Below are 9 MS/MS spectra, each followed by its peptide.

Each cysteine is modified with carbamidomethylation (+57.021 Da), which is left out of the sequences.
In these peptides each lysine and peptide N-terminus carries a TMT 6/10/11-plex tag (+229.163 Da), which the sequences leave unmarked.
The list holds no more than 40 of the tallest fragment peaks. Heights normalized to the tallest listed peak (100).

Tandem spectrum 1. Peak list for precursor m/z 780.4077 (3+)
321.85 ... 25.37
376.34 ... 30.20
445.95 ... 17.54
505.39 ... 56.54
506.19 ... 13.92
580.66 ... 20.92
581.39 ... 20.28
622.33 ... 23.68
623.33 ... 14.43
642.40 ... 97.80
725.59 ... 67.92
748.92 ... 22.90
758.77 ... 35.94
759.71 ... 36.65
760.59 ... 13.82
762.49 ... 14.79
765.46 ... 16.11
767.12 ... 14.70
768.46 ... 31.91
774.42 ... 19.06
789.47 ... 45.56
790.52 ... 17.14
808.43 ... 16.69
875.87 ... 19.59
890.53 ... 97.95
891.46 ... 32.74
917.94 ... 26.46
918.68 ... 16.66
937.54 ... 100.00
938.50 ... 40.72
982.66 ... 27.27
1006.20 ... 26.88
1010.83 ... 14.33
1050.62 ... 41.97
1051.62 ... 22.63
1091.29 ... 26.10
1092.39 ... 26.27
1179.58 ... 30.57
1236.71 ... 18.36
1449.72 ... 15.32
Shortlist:
  VSMSSSEIEGNVTFHEK (prob. 90%)
Molecular formula: C95[13C]8H165N23[15N]2O34S
Calculated monoisotopic mass: 2338.1881 Da
Annotated peaks: 937.54 (b7); 890.53 (y5); 642.40 (y3); 725.59 (b12++); 505.39 (y2); 789.47 (y4); 1050.62 (b8); 938.50 (b7 13C); 891.46 (y5 13C); 1179.58 (b9); 376.34 (y1); 982.66 (b16++); 1006.20 (y16++); 917.94 (b15++); 321.85 (y3++); 1051.62 (b8 13C); 580.66 (y8++); 774.42 (precursor-H2O+++); 1236.71 (b10); 445.95 (y5++); 790.52 (y4 13C); 808.43 (b6); 1449.72 (b12)

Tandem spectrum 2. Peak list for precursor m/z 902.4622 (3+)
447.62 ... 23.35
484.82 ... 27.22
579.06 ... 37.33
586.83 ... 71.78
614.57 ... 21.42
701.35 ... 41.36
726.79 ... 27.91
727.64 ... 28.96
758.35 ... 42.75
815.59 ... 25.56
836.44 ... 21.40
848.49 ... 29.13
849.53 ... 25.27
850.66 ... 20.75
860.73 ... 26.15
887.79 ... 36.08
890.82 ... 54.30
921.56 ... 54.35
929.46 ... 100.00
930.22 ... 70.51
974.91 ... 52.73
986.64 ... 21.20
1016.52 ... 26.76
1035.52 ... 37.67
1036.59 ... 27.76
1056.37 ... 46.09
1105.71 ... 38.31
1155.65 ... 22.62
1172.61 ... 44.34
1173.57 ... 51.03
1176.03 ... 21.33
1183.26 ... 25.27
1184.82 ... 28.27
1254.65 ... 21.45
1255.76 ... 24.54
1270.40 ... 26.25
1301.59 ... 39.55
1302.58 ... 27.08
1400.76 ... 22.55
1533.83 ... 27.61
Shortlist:
  ITGIITTGSTMVEHNYYVSAYR (prob. 99%)
Molecular formula: C118[13C]4H190N29[15N]O37S
Calculated monoisotopic mass: 2704.3733 Da
Annotated peaks: 929.46 (b7); 586.83 (y9++); 921.56 (y7); 974.91 (b16++); 1056.37 (b17++); 1172.61 (y9); 758.35 (y6); 1301.59 (y10); 1105.71 (b18++); 1035.52 (y8); 727.64 (b5); 1184.82 (b20++); 1036.59 (y8 13C); 1533.83 (b13); 1302.58 (y10 13C); 860.73 (y14++); 1400.76 (y11); 614.57 (b4); 836.44 (b14++); 986.64 (b8)

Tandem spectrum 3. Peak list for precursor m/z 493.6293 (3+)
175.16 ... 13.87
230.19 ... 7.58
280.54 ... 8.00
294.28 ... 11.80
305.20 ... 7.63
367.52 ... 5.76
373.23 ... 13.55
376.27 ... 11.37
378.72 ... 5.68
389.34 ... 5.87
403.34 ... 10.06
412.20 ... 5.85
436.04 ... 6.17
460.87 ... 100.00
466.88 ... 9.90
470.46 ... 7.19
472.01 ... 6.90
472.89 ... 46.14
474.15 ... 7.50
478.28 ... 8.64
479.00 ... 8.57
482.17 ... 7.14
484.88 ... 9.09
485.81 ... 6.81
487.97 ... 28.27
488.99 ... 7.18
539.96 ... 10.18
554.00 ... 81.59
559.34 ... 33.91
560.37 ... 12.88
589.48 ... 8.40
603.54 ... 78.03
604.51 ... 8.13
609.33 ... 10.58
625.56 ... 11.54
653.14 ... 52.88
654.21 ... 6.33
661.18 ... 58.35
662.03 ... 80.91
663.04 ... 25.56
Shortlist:
  KFADGEVVR (prob. 99%)
Molecular formula: C61[13C]8H113N15[15N]2O18
Calculated monoisotopic mass: 1477.8659 Da
Annotated peaks: 460.87 (b4++); 554.00 (b6++); 603.54 (b7++); 653.14 (b8++); 559.34 (y5); 487.97 (precursor-H2O+++); 175.16 (y1); 373.23 (y3 or y7++); 560.37 (y5 13C); 294.28 (b1++); 403.34 (b3++)

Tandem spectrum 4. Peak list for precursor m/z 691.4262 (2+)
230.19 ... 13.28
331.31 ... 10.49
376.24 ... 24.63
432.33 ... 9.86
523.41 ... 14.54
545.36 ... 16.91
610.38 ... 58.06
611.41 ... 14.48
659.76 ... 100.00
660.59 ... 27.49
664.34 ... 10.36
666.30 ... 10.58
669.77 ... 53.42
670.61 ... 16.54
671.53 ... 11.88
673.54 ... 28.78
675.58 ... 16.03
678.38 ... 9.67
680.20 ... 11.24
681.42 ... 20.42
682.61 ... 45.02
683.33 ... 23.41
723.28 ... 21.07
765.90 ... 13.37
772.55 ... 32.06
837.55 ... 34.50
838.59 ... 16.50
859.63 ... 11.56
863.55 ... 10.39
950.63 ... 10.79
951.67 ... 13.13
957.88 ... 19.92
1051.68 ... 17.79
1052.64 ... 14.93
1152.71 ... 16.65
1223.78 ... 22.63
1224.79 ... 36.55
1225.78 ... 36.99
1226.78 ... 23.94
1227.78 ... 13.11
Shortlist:
  TTLNISFK (prob. 99%)
Molecular formula: C58[13C]8H110N12[15N]2O17
Calculated monoisotopic mass: 1380.8382 Da
Annotated peaks: 610.38 (y3); 682.61 (precursor-H2O++); 837.55 (y5); 772.55 (b5); 376.24 (y1); 1051.68 (y7); 545.36 (b3); 838.59 (y5 13C); 1052.64 (y7 13C); 523.41 (y2); 611.41 (y3 13C); 859.63 (b6); 950.63 (y6); 331.31 (b1); 432.33 (b2)

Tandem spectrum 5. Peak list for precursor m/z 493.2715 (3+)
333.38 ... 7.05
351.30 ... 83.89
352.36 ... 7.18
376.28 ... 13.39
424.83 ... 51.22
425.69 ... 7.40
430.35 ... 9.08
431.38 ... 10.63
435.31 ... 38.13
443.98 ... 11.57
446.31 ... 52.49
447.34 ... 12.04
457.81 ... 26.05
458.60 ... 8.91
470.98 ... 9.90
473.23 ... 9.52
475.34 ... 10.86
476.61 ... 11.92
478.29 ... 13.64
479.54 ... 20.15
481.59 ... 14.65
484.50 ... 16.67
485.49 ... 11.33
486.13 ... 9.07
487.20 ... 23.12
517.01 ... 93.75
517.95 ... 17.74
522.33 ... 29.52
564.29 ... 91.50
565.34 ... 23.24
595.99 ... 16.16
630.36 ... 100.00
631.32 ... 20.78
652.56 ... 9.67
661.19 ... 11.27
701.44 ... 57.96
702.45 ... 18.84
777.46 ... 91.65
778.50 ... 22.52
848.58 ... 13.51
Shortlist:
  TDALFHEFLR (prob. 99%)
Molecular formula: C66[13C]4H105N16[15N]O18
Calculated monoisotopic mass: 1476.7928 Da
Annotated peaks: 630.36 (b4); 517.01 (y8++); 777.46 (b5); 564.29 (y4); 351.30 (y5++); 701.44 (y5); 446.31 (b2); 424.83 (y6++); 435.31 (y3); 522.33 (b7++); 457.81 (b6++); 565.34 (y4 13C); 778.50 (b5 13C); 631.32 (b4 13C); 702.45 (y5 13C); 595.99 (b8++); 481.59 (y7++); 848.58 (y6); 447.34 (b2 13C); 652.56 (b9++)

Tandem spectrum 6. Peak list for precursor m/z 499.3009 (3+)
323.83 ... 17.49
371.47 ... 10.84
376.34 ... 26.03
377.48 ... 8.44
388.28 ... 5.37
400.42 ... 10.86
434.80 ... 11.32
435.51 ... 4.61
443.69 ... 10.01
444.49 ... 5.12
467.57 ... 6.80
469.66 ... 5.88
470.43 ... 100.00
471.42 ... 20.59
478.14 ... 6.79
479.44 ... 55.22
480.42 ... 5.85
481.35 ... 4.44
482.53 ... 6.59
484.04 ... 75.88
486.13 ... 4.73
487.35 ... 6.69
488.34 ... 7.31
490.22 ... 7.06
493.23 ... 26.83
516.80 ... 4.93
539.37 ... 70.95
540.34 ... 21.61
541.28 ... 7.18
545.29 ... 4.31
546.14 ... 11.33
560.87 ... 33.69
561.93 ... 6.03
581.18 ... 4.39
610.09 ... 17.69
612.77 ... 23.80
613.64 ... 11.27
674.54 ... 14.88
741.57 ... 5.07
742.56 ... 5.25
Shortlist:
  GALSVAASAYK (prob. 99%)
Molecular formula: C62[13C]8H116N14[15N]2O19
Calculated monoisotopic mass: 1494.8812 Da
Annotated peaks: 539.37 (y2); 479.44 (b9++); 560.87 (b10++); 376.34 (y1); 434.80 (b8-H2O++); 400.42 (b7++); 443.69 (b8++); 377.48 (y1 13C)

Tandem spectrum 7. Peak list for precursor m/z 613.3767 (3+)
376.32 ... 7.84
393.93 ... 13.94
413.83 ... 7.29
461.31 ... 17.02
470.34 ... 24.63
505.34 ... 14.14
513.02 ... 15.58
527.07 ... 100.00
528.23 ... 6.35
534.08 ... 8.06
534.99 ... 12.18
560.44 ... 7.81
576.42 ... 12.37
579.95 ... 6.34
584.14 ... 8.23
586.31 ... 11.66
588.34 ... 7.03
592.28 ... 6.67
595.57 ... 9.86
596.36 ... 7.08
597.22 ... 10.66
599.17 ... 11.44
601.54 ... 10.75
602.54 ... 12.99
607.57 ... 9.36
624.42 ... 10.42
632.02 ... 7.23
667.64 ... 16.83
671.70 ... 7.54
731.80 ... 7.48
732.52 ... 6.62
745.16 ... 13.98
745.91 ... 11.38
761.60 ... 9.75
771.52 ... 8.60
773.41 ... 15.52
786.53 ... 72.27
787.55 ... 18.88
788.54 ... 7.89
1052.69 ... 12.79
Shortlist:
  SLTAHSLLPLAEK (prob. 99%)
Molecular formula: C78[13C]8H146N18[15N]2O23
Calculated monoisotopic mass: 1837.1079 Da
Annotated peaks: 527.07 (b8++); 786.53 (y5); 470.34 (b7++ or y11+++); 787.55 (y5 13C); 461.31 (b7-H2O++); 667.64 (b11++); 505.34 (y2); 393.93 (y5++); 602.54 (b4); 1052.69 (b8); 576.42 (y3); 761.60 (y12++); 607.57 (precursor-H2O+++); 376.32 (y1); 413.83 (b6++); 632.02 (b10++)

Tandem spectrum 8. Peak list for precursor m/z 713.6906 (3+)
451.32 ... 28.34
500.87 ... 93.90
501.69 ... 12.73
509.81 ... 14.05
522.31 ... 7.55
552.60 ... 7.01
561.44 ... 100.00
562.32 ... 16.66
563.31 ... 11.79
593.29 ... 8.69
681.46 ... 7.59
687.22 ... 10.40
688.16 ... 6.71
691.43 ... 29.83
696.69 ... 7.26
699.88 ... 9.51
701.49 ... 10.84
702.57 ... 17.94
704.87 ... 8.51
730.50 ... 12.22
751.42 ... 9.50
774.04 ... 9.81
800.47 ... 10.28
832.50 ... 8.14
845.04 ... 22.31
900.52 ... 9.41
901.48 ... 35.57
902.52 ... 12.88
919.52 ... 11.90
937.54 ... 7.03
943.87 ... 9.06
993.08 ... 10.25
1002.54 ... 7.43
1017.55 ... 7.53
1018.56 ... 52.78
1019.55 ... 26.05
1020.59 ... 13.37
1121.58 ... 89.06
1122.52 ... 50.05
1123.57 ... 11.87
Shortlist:
  IYDPGGSVPSGEASAAFER (prob. 90%)
Molecular formula: C91[13C]4H144N23[15N]O32
Calculated monoisotopic mass: 2138.0483 Da
Annotated peaks: 561.44 (y11++); 1121.58 (y11); 1018.56 (b8); 1122.52 (y11 13C); 901.48 (b7-H2O); 451.32 (y3); 1019.55 (b8 13C); 845.04 (b16++); 702.57 (y15-H2O++); 902.52 (b7-H2O 13C); 730.50 (b13++); 919.52 (b7); 800.47 (b15-H2O++); 774.04 (b14++); 751.42 (y7); 593.29 (y5 or a3); 832.50 (b6); 522.31 (y4); 937.54 (y9)

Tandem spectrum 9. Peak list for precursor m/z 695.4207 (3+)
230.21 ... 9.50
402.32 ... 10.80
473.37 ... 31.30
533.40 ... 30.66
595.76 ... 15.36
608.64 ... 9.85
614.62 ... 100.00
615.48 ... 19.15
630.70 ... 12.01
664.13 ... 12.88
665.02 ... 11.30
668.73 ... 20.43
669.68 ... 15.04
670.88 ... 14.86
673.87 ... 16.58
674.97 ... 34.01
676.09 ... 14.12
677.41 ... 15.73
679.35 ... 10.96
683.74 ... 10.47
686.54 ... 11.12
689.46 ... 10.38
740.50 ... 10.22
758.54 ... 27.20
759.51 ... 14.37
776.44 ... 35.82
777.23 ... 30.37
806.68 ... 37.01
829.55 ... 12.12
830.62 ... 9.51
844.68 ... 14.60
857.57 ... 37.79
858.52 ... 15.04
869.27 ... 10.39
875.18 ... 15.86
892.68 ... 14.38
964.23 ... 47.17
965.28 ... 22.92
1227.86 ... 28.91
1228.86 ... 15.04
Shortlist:
  ATMPQVPGGSVKPK (prob. 99%)
Molecular formula: C85[13C]12H165N20[15N]3O24S
Calculated monoisotopic mass: 2083.2432 Da
Annotated peaks: 614.62 (y8++); 857.57 (b6); 806.68 (b12++); 776.44 (y11++); 473.37 (y2); 533.40 (b3); 1227.86 (y8); 758.54 (b5); 595.76 (y13+++); 858.52 (b6 13C); 1228.86 (y8 13C); 892.68 (y13++); 759.51 (b5 13C); 664.13 (y9++); 829.55 (a6); 402.32 (b2); 689.46 (precursor-H2O+++); 740.50 (b5-H2O)

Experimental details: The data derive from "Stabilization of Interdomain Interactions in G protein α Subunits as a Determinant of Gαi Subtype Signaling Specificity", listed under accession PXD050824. Material from Homo sapiens was analysed. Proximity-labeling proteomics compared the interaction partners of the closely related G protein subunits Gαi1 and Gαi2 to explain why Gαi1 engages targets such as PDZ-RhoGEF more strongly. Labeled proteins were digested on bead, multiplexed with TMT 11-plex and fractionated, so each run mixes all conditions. Protease used: trypsin. Instrument: Orbitrap Fusion; fragmentation: CID. Fragment tolerance: 0.5 m/z.